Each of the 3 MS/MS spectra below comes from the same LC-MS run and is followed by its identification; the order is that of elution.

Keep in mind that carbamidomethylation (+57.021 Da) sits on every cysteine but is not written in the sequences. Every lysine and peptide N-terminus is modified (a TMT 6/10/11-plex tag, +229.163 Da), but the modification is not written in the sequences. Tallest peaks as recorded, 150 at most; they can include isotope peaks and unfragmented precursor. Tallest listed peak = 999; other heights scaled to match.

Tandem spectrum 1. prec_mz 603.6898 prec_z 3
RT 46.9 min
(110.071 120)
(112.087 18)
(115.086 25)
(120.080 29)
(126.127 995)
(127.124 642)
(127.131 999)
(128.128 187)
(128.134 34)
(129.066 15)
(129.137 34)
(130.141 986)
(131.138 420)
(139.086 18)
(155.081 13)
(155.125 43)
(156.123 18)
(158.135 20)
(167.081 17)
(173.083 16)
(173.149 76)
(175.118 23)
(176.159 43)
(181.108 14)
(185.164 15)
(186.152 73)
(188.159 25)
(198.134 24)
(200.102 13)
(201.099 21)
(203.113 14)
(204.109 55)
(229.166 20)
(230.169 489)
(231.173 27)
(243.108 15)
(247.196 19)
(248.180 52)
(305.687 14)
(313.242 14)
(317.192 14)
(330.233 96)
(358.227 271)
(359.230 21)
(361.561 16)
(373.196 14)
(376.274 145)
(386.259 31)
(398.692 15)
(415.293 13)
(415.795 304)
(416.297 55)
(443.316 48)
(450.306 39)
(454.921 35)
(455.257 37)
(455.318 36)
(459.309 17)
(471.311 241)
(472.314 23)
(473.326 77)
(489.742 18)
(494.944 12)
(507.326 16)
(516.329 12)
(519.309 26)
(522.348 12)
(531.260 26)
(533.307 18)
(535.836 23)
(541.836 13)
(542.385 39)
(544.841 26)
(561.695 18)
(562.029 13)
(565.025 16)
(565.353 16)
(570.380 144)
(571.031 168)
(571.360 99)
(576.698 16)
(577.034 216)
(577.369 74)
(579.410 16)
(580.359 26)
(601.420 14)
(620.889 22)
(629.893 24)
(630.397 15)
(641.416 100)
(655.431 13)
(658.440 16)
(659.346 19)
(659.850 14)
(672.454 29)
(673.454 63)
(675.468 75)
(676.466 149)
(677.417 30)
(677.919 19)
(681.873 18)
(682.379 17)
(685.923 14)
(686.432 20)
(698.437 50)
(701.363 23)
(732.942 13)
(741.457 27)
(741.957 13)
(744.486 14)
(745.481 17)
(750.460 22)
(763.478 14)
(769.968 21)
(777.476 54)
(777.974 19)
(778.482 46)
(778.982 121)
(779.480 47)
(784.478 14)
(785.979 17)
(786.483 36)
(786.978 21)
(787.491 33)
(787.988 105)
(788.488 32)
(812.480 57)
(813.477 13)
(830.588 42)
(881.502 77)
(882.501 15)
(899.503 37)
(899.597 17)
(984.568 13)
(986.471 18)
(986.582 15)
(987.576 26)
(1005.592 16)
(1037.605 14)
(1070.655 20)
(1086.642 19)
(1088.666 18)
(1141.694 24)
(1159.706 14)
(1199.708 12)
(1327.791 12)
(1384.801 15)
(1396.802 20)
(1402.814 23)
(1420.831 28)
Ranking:
1) QLVAGNS[Phospho]PKK [98%]
Precursor mass error: -3.0 ppm
Explained intensity: 68%
Cleavages seen: 8 of 9
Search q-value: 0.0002
Assignments: 127.131 (reporter); 126.127 (reporter); 130.141 (reporter); 127.124 (reporter); 230.169 (whole tag); 131.138 (reporter); 415.795 (y3^2); 358.227 (b1); 471.311 (b2); 128.128 (reporter); 571.031 (precursor-H3PO4^3); 376.274 (y1); 570.380 (b3); 641.416 (b4); 571.360 (precursor-H3PO4^3 isotope); 330.233 (a1); 881.502 (b7-H3PO4); 812.480 (b6); 416.297 (y3^2 isotope); 698.437 (b5); 443.316 (a2); 830.588 (y3); 450.306 (y4-H3PO4^2); 542.385 (a3); 128.134 (reporter); 129.137 (reporter); 231.173 (whole tag isotope); 535.836 (y6-H3PO4^2); 472.314 (b2 isotope); 620.889 (y8-H3PO4^2); 359.230 (b1 isotope); 899.597 (y4-H3PO4); 507.326 (y5-H3PO4^2); 243.108 (int AGN); 882.501 (b7-H3PO4 isotope); 813.477 (b6 isotope)

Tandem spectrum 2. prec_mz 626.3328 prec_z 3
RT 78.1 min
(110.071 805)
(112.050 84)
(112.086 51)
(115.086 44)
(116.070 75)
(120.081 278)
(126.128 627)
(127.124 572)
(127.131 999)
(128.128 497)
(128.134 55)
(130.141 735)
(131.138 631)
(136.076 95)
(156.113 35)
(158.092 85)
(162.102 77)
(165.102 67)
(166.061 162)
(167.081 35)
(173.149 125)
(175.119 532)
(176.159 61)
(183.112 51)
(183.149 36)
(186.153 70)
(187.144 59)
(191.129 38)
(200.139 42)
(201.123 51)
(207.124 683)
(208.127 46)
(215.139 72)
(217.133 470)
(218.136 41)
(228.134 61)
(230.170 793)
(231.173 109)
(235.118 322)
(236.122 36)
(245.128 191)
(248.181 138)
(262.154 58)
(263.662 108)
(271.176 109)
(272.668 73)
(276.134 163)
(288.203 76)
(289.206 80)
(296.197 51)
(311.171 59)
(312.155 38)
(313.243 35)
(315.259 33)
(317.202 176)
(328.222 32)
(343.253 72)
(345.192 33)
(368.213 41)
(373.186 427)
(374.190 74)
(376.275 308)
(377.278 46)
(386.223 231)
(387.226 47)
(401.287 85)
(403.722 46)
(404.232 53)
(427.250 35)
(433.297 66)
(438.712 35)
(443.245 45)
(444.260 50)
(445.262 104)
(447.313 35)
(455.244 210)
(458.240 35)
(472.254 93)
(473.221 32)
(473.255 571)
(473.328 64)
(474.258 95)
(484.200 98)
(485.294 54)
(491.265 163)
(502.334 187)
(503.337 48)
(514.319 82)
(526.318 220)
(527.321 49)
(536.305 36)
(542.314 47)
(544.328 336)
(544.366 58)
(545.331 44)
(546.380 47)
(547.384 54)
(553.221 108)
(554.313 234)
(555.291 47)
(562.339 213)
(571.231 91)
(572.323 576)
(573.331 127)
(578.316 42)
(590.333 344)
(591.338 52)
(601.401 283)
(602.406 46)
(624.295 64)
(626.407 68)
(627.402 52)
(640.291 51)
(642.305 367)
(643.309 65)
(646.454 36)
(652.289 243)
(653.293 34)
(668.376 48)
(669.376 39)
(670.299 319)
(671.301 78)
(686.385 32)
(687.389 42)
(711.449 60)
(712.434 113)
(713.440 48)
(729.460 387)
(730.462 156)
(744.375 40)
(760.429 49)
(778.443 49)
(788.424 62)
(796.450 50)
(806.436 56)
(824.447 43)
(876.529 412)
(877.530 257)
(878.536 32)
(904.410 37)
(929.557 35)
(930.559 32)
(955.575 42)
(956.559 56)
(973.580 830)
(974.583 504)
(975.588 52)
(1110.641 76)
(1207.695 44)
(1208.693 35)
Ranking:
1) SS[Phospho]SVPHPFQVTLLR [85%]
2) SSS[Phospho]VPHPFQVTLLR [10%]
The fragments leave the site open.
Precursor mass error: -2.4 ppm
Explained intensity: 75%
Cleavages seen: 13 of 13
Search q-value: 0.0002
Assignments under the best match: 127.131 (reporter); 973.580 (y8); 110.071 (imm(H)); 230.170 (whole tag); 130.141 (reporter); 207.124 (int PH-CO); 131.138 (reporter); 126.128 (reporter); 572.323 (b4-H3PO4); 127.124 (reporter); 473.255 (b3-H3PO4); 175.119 (y1); 974.583 (y8 isotope); 128.128 (reporter); 217.133 (int PF-CO); 373.186 (int PFQ); 876.529 (y7); 729.460 (y6); 642.305 (a4); 235.118 (int PH); 670.299 (b4); 601.401 (y5); 120.081 (imm(F)); 877.530 (y7 isotope); 652.289 (b4-H2O); 386.223 (b2-H3PO4); 245.128 (int PF); 502.334 (y4); 317.202 (b1); 276.134 (int FQ); 730.462 (y6 isotope); 573.331 (b4-H3PO4 isotope); 712.434 (y6-NH3); 231.173 (whole tag isotope); 271.176 (y2-NH3); 553.221 (b3-H2O); 484.200 (b2); 474.258 (b3-H3PO4 isotope); 472.254 (int PFQV); 571.231 (b3); 401.287 (y3); 158.092 (y1-NH3); 289.206 (a1); 671.301 (b4 isotope); 288.203 (y2); 1110.641 (y9); 374.190 (int PFQ isotope); 215.139 (int TL); 643.309 (a4 isotope); 228.134 (int QV); 711.449 (y6-H2O); 187.144 (int TL-CO); 956.559 (y8-NH3); 806.436 (b6-H3PO4); 128.134 (reporter); 975.588 (y8 2nd isotope); 112.086 (imm(R-NH3)); 201.123 (int VT); 183.112 (int VT-H2O); 713.440 (y6-NH3 isotope); 503.337 (y4 isotope); 387.226 (b2-H3PO4 isotope); 208.127 (int PH-CO isotope); 602.406 (y5 isotope); 403.722 (b6-H3PO4^2); 1207.695 (y10); 955.575 (y8-H2O); 200.139 (int QV-CO); 218.136 (int PF-CO isotope); 904.410 (b6); 236.122 (int PH isotope); 1208.693 (y10 isotope); 653.293 (b4-H2O isotope); 328.222 (int TLL); 686.385 (int PFQVTL); 878.536 (y7 2nd isotope)

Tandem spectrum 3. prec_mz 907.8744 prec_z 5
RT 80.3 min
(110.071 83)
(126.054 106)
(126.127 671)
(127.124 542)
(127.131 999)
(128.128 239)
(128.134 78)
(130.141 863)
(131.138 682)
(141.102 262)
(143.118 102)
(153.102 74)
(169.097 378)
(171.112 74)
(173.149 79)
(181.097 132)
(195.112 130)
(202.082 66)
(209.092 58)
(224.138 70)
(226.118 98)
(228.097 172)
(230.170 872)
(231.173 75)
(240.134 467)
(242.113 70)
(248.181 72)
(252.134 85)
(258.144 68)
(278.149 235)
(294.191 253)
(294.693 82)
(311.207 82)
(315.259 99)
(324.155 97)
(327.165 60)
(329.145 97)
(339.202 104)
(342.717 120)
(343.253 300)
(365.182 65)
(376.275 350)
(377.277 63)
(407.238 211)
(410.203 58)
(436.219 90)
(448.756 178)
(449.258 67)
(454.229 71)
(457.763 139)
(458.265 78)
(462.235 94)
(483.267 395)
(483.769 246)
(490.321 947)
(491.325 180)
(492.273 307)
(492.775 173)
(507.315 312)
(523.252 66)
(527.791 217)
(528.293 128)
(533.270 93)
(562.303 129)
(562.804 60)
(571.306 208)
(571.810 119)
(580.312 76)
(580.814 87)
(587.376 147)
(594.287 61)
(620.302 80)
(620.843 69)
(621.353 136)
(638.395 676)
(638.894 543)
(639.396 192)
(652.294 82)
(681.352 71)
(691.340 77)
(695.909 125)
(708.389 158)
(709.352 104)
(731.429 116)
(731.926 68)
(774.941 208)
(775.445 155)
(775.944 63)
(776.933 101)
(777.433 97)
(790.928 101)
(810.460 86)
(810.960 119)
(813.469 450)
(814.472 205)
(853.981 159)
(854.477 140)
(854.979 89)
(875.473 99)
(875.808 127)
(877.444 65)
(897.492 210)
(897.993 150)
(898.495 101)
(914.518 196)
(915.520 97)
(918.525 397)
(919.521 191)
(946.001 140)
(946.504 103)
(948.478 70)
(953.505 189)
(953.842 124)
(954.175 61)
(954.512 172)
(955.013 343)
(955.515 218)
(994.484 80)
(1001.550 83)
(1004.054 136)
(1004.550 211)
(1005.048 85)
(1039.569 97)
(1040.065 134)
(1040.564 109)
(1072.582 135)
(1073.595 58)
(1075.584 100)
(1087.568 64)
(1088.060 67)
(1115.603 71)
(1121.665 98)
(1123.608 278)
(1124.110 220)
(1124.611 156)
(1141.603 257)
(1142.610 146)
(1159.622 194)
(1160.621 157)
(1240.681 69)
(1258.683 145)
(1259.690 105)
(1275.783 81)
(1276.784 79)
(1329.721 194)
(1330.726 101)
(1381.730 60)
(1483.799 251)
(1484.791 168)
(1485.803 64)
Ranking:
1) IFPPETSASVAAT[Phospho]PPPSTASAPAAVNSSASADKPLSNMK [90%]
Precursor mass error: +1.8 ppm
Explained intensity: 69%
Cleavages seen: 25 of 38
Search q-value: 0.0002
Assignments: 127.131 (reporter); 490.321 (b2); 230.170 (whole tag); 130.141 (reporter); 131.138 (reporter); 638.395 (y7^2); 126.127 (reporter); 638.894 (y7^2 isotope); 127.124 (reporter); 240.134 (int APA); 813.469 (b5); 918.525 (y6); 169.097 (int AP); 376.275 (y1); 507.315 (y2); 343.253 (b1); 1123.608 (y18^2); 141.102 (int AP-CO); 1141.603 (b9-H2O); 1483.799 (b13-H3PO4); 128.128 (reporter); 1124.110 (y18^2 isotope); 1004.550 (y15^2 isotope); 897.492 (y13^2); 774.941 (y10^2); 814.472 (b5 isotope); 914.518 (b6); 1159.622 (b9); 1329.721 (b11); 639.396 (y7^2 2nd isotope); 919.521 (y6 isotope); 491.325 (b2 isotope); 1484.791 (b13-H3PO4 isotope); 853.981 (y12^2); 708.389 (y4); 1160.621 (b9 isotope); 1124.611 (y18^2 2nd isotope); 775.445 (y10^2 isotope); 897.993 (y13^2 isotope); 587.376 (b3); 1142.610 (b9-H2O isotope); 1258.683 (b10); 854.477 (y12^2 isotope); 946.001 (y14-NH3^2); 621.353 (y3); 1004.054 (y15^2); 1072.582 (b8); 1040.065 (y16^2 isotope); 195.112 (int PP); 695.909 (y8^2); 810.960 (y11^2 isotope); 731.429 (y9^2); 1040.564 (y16^2 2nd isotope); 1259.690 (b10 isotope); 339.202 (int PAAV); 946.504 (y14-NH3^2 isotope); 143.118 (int VA-CO); 1330.726 (b11 isotope); 898.495 (y13^2 2nd isotope); 315.259 (a1); 1039.569 (y16^2); 915.520 (b6 isotope); 324.155 (int PPE); 854.979 (y12^2 2nd isotope); 810.460 (y11^2); 1005.048 (y15^2 2nd isotope); 1001.550 (b7); 1275.783 (y7); 1276.784 (y7 isotope); 128.134 (reporter); 231.173 (whole tag isotope); 171.112 (int VA); 454.229 (int PPSTA); 1240.681 (b10-H2O); 258.144 (int ASV); 731.926 (y9^2 isotope); 202.082 (int NS); 1485.803 (b13-H3PO4 2nd isotope); 377.277 (y1 isotope); 775.944 (y10^2 2nd isotope); 327.165 (int ASAP)

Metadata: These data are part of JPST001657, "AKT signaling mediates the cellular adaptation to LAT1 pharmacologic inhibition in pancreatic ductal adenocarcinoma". Taxonomy: Homo sapiens. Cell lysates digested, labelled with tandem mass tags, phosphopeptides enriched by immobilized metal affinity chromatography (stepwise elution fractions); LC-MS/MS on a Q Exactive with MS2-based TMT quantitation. Protease: trypsin. Acquired on Q Exactive.